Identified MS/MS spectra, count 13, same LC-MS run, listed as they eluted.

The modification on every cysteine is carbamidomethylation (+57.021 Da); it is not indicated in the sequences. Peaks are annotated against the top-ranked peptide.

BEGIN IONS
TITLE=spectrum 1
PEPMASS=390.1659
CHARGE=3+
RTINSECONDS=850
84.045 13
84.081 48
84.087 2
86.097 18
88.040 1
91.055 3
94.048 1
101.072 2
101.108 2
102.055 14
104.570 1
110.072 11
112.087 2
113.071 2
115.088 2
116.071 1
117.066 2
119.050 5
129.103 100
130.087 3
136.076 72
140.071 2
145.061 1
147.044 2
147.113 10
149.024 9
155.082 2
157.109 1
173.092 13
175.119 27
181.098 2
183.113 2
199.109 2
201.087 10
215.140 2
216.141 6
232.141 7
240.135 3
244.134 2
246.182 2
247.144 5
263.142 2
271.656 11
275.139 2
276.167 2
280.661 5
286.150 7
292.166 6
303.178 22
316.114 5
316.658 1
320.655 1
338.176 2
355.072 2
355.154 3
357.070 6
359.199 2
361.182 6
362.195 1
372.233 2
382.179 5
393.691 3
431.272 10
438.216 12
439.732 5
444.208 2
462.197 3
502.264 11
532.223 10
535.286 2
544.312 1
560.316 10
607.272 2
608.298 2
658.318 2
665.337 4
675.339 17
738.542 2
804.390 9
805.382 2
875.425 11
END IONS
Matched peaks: 175.12 [y1 +R], 232.14 [y2 +G], 361.18 [y3 +E], 181.10 [y3 2+], 316.66 [y5 2+ +RD], 382.18 [y6 2+ +M], 462.20 [y7 2+ +C], 145.06 [b2 +SG], 157.11 [y1-H2O], 532.22 [y9-H2O 2+], 117.07 [a2], 84.05 [imm(E-H2O)], 88.04 [imm(D)], 102.06 [imm(E)], 112.09 [imm(R-NH3)]
Best hit: SGTCMRDEGR
How sure: high
Calculated mass: 1167.4761 Da | Cleavages seen: 7 of 9 | Source protein: Ankyrin-2 (Ank2, Q8C8R3) | Taxon: Mus musculus | Neutral mass: 1167.476 Da

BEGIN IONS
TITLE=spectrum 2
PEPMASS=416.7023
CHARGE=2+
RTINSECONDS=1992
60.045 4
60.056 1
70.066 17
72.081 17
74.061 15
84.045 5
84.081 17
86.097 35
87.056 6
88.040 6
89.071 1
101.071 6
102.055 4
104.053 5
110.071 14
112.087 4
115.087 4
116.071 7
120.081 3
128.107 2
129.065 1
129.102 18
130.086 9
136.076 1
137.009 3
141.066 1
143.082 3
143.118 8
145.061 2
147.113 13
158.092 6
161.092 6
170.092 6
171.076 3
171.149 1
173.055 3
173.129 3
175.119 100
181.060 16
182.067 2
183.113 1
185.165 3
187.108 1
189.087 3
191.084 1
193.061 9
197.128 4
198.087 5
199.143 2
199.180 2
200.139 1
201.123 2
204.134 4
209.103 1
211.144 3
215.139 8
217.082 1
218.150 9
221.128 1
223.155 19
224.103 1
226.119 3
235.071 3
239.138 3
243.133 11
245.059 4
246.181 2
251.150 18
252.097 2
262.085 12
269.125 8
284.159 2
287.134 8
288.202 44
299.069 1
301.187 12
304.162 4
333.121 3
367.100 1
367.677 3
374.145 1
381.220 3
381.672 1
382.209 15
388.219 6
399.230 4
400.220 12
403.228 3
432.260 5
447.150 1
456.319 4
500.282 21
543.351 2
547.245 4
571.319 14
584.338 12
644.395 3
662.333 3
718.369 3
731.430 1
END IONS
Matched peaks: 175.12 [y1 +R], 288.20 [y2 +L], 403.23 [y3 +D], 500.28 [y4 +P], 571.32 [y5 +A], 262.09 [b2 +NM[+15.9949]], 333.12 [b3 +A], 158.09 [y1-NH3], 198.09 [b2-CH4SO], 245.06 [b2-NH3], 269.13 [b3-CH4SO], 87.06 [a1], 70.07 [imm(P)], 86.10 [imm(L/I)], 88.04 [imm(D)], 104.05 [imm(M)], 112.09 [imm(R-NH3)]
Best hit: NM[+15.9949]APDLR
How sure: very high
Calculated mass: 831.3909 Da | Cleavages seen: 5 of 6 | Source protein: Alpha-adducin (Add1, Q9QYC0) | Taxon: Mus musculus | Neutral mass: 831.390 Da

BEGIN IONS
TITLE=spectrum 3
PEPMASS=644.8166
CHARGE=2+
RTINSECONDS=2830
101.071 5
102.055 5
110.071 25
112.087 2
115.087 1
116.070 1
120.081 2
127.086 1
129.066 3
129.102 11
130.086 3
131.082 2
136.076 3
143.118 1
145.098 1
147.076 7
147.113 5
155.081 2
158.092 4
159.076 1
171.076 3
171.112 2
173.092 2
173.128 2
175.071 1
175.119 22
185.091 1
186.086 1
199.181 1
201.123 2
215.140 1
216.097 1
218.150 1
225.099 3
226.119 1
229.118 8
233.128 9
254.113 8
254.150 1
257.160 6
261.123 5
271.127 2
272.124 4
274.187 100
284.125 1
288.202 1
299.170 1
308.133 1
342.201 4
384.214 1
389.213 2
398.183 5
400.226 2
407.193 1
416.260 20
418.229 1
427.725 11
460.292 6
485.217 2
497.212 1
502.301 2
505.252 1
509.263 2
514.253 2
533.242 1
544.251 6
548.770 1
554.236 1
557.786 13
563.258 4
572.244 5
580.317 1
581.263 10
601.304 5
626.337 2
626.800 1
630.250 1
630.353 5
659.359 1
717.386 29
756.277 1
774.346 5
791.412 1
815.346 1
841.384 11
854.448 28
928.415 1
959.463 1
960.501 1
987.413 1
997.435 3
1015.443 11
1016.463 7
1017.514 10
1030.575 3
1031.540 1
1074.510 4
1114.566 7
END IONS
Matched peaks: 175.12 [y1 +R], 274.19 [y2 +V], 389.21 [y3 +D], 502.30 [y4 +L], 630.35 [y5 +Q], 717.39 [y6 +S], 854.45 [y7 +H], 427.73 [y7 2+], 1017.51 [y8 +Y], 509.26 [y8 2+], 1114.57 [y9 +P], 557.79 [y9 2+], 601.30 [y10 2+ +S], 175.07 [b2 +SS], 272.12 [b3 +P], 572.24 [b5 +YH], 1015.44 [b9], 158.09 [y1-NH3], 257.16 [y2-NH3], 548.77 [y9-H2O 2+], 254.11 [b3-H2O], 554.24 [b5-H2O], 997.44 [b9-H2O], 147.08 [a2], 544.25 [a5], 185.09 [int. SP], 201.12 [int. LD-CO], 216.10 [int. SQ], 225.10 [int. HS], 229.12 [int. LD], 233.13 [int. PY-CO], 261.12 [int. PY], 398.18 [int. PYH], 485.22 [int. SPYH], 101.07 [imm(Q)], 110.07 [imm(H)], 112.09 [imm(R-NH3)], 136.08 [imm(Y)]
Best hit: SSPYHSQLDVR
How sure: very high
Calculated mass: 1287.6208 Da | Cleavages seen: 10 of 10 | Source protein: Actin-binding LIM protein 3 (Ablim3, Q69ZX8) | Taxon: Mus musculus | Neutral mass: 1287.619 Da

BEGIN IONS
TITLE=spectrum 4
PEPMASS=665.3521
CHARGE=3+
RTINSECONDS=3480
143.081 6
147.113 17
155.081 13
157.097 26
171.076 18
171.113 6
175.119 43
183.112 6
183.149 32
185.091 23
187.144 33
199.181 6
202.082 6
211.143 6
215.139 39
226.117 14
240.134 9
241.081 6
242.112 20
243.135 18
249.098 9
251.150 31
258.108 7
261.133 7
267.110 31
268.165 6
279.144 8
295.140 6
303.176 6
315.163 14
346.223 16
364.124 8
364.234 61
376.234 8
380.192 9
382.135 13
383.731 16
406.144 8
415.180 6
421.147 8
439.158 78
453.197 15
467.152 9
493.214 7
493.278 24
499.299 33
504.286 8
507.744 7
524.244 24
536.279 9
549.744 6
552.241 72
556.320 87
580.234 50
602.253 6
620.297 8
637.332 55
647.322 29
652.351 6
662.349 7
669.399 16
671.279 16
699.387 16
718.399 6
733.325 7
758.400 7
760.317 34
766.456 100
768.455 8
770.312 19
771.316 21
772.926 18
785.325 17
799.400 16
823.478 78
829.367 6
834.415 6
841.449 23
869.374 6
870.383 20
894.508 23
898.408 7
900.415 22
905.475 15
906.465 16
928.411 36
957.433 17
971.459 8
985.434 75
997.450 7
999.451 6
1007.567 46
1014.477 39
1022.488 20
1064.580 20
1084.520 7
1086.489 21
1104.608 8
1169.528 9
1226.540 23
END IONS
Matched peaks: 175.12 [y1 +R], 652.35 [y6], 1007.57 [y9 +ELL], 504.29 [y9 2+], 1104.61 [y10 +P], 699.39 [y12 2+ +HR], 772.93 [y13 2+ +F], 841.45 [y14 2+ +H], 905.48 [y15 2+ +Q], 185.09 [b2 +SP], 295.14 [b3-H2O], 157.10 [a2]
Best hit: SPQHFHRPELLSPGVHR
How sure: high
Calculated mass: 1993.0395 Da | Cleavages seen: 8 of 16 | Source protein: Actin-binding LIM protein 1 (Ablim1, Q8K4G5) | Taxon: Mus musculus | Neutral mass: 1993.034 Da

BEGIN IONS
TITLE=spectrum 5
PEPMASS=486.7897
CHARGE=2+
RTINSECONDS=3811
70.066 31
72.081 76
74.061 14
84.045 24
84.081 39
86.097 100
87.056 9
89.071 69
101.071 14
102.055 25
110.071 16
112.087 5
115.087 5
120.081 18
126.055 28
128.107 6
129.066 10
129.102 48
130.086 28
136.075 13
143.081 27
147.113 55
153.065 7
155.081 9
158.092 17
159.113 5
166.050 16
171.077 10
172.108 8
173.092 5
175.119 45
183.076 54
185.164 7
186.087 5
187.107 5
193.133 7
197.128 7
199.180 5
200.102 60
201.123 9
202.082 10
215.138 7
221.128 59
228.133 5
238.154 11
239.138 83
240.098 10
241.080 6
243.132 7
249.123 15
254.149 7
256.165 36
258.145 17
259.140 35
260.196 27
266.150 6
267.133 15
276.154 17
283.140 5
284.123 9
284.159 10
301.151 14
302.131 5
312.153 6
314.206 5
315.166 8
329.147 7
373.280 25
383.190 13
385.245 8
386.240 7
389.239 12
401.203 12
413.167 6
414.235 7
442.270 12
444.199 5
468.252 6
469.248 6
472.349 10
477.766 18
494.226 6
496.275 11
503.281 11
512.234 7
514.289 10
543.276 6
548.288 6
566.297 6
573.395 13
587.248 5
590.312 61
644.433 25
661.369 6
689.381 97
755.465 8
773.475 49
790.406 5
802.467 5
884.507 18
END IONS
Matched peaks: 147.11 [y1 +K], 260.20 [y2 +L], 373.28 [y3 +L], 472.35 [y4 +V], 573.40 [y5 +T], 644.43 [y6 +A], 773.48 [y7 +E], 200.10 [b2 +AQ], 329.15 [b3 +E], 129.10 [y1-H2O], 130.09 [y1-NH3], 314.21 [y6-NH3 2+], 755.47 [y7-H2O], 884.51 [y8-NH3], 442.27 [y8-H2O 2+], 183.08 [b2-NH3], 172.11 [a2], 301.15 [a3], 385.25 [int. ATVL], 401.20 [int. EATV], 72.08 [imm(V)], 74.06 [imm(T)], 84.05 [imm(E-H2O)], 84.08 [imm(K-NH3)], 86.10 [imm(L/I)], 101.07 [imm(Q)], 102.06 [imm(E)]
Best hit: AQEATVLLK
How sure: very high
Calculated mass: 971.5651 Da | Cleavages seen: 7 of 8 | Source protein: Spectrin beta chain, erythrocytic (Sptb, P15508) | Taxon: Mus musculus | Neutral mass: 971.565 Da

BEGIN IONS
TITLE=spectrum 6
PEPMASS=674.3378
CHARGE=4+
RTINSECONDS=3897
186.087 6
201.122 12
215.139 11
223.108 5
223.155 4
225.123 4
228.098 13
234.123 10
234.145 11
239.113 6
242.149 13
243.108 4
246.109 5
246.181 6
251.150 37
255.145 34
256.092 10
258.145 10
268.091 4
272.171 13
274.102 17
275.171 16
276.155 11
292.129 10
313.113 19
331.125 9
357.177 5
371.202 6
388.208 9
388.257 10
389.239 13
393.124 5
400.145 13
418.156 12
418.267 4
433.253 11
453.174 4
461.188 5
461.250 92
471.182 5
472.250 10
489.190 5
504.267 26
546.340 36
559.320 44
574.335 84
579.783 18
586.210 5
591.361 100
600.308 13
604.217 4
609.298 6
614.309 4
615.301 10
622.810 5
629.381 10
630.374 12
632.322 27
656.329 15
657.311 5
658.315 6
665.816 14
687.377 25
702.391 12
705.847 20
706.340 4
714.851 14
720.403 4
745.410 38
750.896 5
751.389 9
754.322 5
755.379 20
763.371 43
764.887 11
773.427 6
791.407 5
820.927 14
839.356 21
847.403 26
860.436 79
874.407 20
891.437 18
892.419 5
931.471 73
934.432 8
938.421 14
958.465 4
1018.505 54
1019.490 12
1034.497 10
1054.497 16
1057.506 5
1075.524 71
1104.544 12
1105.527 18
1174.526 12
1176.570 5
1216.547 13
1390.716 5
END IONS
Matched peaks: 234.15 [y2 +SK], 371.20 [y3 +H], 472.25 [y4 +T], 600.31 [y5 +Q], 763.37 [y6 +Y], 891.44 [y7 +Q], 1054.50 [y8 +Y], 251.15 [b2 +LH], 388.21 [b3 +H], 622.81 [b10 2+], 714.85 [b12 2+ +PS], 820.93 [b14 2+ +VL], 874.41 [y7-NH3], 357.18 [b6-H2O 2+], 705.85 [b12-H2O 2+], 706.34 [b12-NH3 2+], 755.38 [b13-H2O 2+], 223.16 [a2]
Best hit: LHHTQNLERDPSVLYQYQTHSK
How sure: very high
Calculated mass: 2693.3310 Da | Cleavages seen: 11 of 21 | Source protein: Rho GTPase-activating protein 32 (Arhgap32, Q811P8) | Taxon: Mus musculus | Neutral mass: 2693.322 Da

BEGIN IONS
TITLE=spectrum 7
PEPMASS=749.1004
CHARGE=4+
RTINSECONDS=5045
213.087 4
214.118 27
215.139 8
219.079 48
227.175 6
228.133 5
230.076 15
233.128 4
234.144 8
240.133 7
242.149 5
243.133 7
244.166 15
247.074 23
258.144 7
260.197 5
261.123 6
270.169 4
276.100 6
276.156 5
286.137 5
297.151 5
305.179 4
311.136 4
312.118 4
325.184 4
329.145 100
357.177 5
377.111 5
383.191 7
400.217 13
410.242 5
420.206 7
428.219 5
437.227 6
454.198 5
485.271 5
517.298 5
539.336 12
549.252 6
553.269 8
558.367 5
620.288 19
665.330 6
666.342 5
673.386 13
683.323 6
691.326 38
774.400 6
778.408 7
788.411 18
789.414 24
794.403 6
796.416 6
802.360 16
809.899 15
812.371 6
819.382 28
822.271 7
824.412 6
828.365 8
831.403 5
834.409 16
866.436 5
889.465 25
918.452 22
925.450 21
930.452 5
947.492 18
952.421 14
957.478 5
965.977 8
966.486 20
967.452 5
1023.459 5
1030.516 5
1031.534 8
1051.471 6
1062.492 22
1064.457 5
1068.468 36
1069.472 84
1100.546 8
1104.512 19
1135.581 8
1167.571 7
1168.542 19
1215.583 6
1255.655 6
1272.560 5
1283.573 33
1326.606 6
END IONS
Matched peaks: 276.16 [y2 +EK], 517.30 [y4 +LQ], 774.40 [y6 +QE], 1031.53 [y8 +EK], 809.90 [y13 2+], 866.44 [y14 2+ +I], 965.98 [y16 2+ +AQ], 247.07 [b2 +DM], 822.27 [b7], 258.14 [y2-H2O], 1255.66 [y10-H2O], 957.48 [y16-NH3 2+], 1135.58 [y19-NH3 2+], 219.08 [a2]
Best hit: DMAQM[+15.9949]NDLQAQIEESNKEKQELQEK
How sure: high
Calculated mass: 2992.3754 Da | Cleavages seen: 9 of 24 | Source protein: Unconventional myosin-XVIIIa (Myo18a, Q9JMH9) | Taxon: Mus musculus | Neutral mass: 2992.372 Da

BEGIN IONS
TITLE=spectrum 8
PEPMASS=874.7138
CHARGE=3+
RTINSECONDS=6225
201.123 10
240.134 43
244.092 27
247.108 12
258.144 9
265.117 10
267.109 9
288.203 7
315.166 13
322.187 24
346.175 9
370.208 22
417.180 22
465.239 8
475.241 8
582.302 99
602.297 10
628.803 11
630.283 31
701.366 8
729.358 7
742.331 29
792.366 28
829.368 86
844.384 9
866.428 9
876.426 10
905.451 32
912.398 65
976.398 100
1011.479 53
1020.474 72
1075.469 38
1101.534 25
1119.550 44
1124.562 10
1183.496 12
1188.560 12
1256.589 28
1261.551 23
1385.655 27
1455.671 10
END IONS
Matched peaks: 322.19 [y2 +FR], 582.30 [y4 +PY], 742.33 [y5 +C], 829.37 [y6 +S], 976.40 [y7 +M[+15.9949]], 1075.47 [y8 +V], 1188.56 [y9 +L], 258.14 [b3 +GSL], 315.17 [b4 +G], 912.40 [y7-CH4SO], 240.13 [b3-H2O], 201.12 [int. SL], 244.09 [int. DQ], 417.18 [int. LGMD]
Best hit: GSLGMDQGDDKSNELVM[+15.9949]SCPYFR
How sure: high
Calculated mass: 2621.1196 Da | Cleavages seen: 9 of 22 | Source protein: Signal-induced proliferation-associated 1-like protein 1 (Sipa1l1, Q8C0T5) | Taxon: Mus musculus | Neutral mass: 2621.120 Da

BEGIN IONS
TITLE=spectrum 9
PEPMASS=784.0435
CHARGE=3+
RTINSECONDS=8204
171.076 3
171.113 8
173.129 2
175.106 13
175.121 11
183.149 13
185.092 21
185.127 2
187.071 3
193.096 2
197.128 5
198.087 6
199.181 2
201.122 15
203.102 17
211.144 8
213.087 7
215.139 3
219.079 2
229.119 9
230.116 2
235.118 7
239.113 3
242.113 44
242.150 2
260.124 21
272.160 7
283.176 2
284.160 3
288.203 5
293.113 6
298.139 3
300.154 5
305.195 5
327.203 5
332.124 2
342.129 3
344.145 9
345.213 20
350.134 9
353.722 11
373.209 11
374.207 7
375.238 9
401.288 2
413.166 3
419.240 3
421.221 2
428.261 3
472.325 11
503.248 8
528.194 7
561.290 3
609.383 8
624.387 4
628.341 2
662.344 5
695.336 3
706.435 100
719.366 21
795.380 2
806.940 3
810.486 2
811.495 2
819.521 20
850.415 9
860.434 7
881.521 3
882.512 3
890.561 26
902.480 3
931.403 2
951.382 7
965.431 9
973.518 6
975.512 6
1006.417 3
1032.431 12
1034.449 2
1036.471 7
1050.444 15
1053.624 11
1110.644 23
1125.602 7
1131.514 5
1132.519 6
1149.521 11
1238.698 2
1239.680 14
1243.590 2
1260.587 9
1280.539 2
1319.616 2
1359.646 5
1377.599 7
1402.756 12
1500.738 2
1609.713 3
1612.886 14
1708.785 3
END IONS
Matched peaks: 175.12 [y1 +R], 288.20 [y2 +L], 375.24 [y3 +S], 561.29 [y5 +AD], 662.34 [y6 +T], 719.37 [y7 +G], 850.42 [y8 +M], 965.43 [y9 +D], 1036.47 [y10 +A], 1280.54 [y12 +DE], 1377.60 [y13 +P], 860.43 [b7], 973.52 [b8 +I]
Best hit: MKLDIVCIPDEADMGTADSLR
How sure: high
Calculated mass: 2349.1015 Da | Cleavages seen: 12 of 20 | Source protein: Translation initiation factor eIF2B subunit gamma (Eif2b3, B1AUN2) | Taxon: Mus musculus | Neutral mass: 2349.109 Da

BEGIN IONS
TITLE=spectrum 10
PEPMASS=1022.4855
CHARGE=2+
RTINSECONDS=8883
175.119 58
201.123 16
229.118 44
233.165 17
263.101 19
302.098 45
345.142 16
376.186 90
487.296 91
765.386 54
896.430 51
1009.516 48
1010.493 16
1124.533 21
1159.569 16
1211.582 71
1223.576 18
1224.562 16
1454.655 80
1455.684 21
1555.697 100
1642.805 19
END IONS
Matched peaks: 175.12 [y1 +R], 487.30 [y4 +NVV], 765.39 [y6 +YD], 896.43 [y7 +M], 1009.52 [y8 +L], 1124.53 [y9 +D], 1211.58 [y10 +S], 1454.66 [y12 +NE], 1555.70 [y13 +T], 229.12 [b2 +LD], 376.19 [b3 +F], 201.12 [a2], 263.10 [int. DF], 345.14 [int. TNE]
Best hit: LDFITNESDLMYDNVVR
How sure: very high
Calculated mass: 2042.9619 Da | Cleavages seen: 11 of 16 | Source protein: Pannexin-2 (Panx2, Q6IMP4) | Taxon: Mus musculus | Neutral mass: 2042.956 Da

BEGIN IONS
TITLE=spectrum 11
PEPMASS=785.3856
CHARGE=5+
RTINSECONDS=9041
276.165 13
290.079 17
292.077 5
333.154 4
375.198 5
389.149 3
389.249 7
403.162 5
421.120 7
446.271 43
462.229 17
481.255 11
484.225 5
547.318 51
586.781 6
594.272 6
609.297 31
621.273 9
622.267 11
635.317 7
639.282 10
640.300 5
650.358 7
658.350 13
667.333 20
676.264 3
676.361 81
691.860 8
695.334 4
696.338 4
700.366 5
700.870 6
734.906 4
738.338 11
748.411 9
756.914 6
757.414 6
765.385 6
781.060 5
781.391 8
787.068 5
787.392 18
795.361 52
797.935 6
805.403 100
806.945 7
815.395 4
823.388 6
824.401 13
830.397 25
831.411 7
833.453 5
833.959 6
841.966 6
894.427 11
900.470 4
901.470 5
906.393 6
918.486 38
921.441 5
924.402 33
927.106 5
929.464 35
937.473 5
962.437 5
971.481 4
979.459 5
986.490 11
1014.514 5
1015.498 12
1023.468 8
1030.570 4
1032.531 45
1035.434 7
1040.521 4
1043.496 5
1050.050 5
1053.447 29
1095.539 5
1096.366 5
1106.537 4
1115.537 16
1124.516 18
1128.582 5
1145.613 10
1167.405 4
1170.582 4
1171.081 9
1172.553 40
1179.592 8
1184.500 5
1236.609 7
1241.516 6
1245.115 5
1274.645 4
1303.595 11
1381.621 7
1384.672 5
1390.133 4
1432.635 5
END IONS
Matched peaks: 276.17 [y2 +TR], 389.25 [y3 +L], 446.27 [y4 +G], 547.32 [y5 +T], 676.36 [y6 +E], 805.40 [y7 +E], 918.49 [y8 +L], 1032.53 [y9 +N], 1145.61 [y10 +L], 1274.65 [y11 +E], 1095.54 [y29 3+], 389.15 [b3 +QME], 639.28 [b5 +LH], 979.46 [b8 +PDK], 700.37 [b12 2+], 756.91 [b13 2+ +L], 841.97 [b15 2+ +VA], 1179.59 [b21 2+], 1245.12 [b22 2+ +M], 658.35 [y6-H2O], 787.39 [y7-H2O], 900.47 [y8-H2O], 1014.51 [y9-H2O], 1015.50 [y9-NH3], 1128.58 [y10-NH3], 484.23 [b4-H2O], 621.27 [b5-H2O], 622.27 [b5-NH3], 962.44 [b8-NH3], 635.32 [b11-NH3 2+], 691.86 [b12-NH3 2+], 797.94 [b14-NH3 2+], 833.45 [b15-NH3 2+], 1170.58 [b21-H2O 2+], 1171.08 [b21-NH3 2+], 1236.61 [b22-NH3 2+], 290.08 [int. CE], 292.08 [int. MC], 403.16 [int. CEL], 421.12 [int. EMC], 700.87 [b12 2+ isotope], 757.41 [b13 2+ isotope], 833.96 [b15-NH3 2+ isotope]
Best hit: QMELHPDKPPILLVAGKDDMEMCELNLEETGLTR
How sure: very high
Calculated mass: 3921.8985 Da | Cleavages seen: 18 of 33 | Source protein: Unconventional myosin-VI (Myo6, Q64331) | Taxon: Mus musculus | Neutral mass: 3921.892 Da
Probable co-eluting peptide: SVNESLNNLFITEEDYQALR/3 at m/z 785.72, with 650.36 [y5], 765.39 [y6], 894.43 [y7], 971.48 [b9], 1023.47 [y8], 1124.52 [y9], 1384.67 [y11]

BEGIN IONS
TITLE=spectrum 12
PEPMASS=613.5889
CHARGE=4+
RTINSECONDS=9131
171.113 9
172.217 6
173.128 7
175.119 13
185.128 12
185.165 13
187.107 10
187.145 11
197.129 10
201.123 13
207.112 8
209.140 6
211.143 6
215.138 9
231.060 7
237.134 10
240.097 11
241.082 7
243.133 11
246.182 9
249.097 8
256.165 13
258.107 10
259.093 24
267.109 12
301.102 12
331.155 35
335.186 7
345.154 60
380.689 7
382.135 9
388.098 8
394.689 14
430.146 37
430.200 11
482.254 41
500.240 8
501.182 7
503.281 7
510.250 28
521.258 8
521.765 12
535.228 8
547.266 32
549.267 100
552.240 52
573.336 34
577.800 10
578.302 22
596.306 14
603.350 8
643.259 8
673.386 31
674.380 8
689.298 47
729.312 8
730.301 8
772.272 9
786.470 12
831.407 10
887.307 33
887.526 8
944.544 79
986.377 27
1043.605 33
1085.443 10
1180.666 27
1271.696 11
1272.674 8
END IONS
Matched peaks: 246.18 [y2 +VK], 503.28 [y4 +EQ], 673.39 [y6 +GI], 786.47 [y7 +L], 887.53 [y8 +T], 944.54 [y9 +G], 1043.61 [y10 +V], 1180.67 [y11 +H], 267.11 [b2 +HE], 382.14 [b3 +D], 552.24 [b5 +LG], 689.30 [b6 +H], 345.15 [b6 2+], 394.69 [b7 2+ +V], 430.20 [b8 2+ +A], 249.10 [b2-H2O], 521.26 [b10-H2O 2+], 577.80 [b11-H2O 2+]
Best hit: HEDLGHVALSLVHVGTLGIEQVK
How sure: very high
Calculated mass: 2450.3282 Da | Cleavages seen: 14 of 22 | Neutral mass: 2450.326 Da

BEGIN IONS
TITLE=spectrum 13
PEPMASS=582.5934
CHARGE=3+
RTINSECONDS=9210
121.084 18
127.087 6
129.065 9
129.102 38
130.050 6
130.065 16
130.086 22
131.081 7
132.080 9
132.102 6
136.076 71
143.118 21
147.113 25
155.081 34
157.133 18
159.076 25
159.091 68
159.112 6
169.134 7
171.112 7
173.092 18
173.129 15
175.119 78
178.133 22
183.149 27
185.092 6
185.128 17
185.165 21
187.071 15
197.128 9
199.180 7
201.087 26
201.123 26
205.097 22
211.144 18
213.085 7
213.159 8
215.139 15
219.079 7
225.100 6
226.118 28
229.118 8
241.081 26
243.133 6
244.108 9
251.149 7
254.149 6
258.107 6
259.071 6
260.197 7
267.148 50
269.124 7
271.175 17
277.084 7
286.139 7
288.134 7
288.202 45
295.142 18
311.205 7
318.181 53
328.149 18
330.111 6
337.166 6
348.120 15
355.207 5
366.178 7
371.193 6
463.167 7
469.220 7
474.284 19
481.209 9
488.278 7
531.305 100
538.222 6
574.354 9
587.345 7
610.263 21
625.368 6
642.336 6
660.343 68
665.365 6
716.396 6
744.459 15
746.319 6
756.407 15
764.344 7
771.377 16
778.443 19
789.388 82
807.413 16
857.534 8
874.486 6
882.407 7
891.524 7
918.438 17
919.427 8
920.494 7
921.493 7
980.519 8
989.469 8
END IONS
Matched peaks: 175.12 [y1 +R], 288.20 [y2 +I], 474.28 [y3 +W], 531.31 [y4 +G], 660.34 [y5 +E], 789.39 [y6 +E], 918.44 [y7 +E], 989.47 [y8 +A], 295.14 [b2 +FF], 610.26 [b4 +WE], 271.18 [y2-NH3], 642.34 [y5-H2O], 771.38 [y6-H2O], 764.34 [b6-CH4SO], 267.15 [a2], 330.11 [int. EM[+15.9949]A-H2O], 348.12 [int. EM[+15.9949]A], 463.17 [int. WEM[+15.9949]], 159.09 [imm(W)]
Best hit: FFWEM[+15.9949]AEEEGWIR
How sure: very high
Calculated mass: 1744.7555 Da | Cleavages seen: 10 of 12 | Source protein: Spectrin beta chain, non-erythrocytic 1 (Sptbn1, Q62261) | Taxon: Mus musculus | Neutral mass: 1744.758 Da

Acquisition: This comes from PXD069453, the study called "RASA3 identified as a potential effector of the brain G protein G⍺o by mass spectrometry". The sample analysed here came from Mus musculus. Recorded for this sample: material: whole brain lysate immunoprecipitate; treatment: anti-Gαo IP, GTPγS; dose: 100 µM nucleotide; extract: gel plug in-gel tryptic digest. Protein digestion was performed with trypsin. The instrument in this experiment was Q Exactive Plus.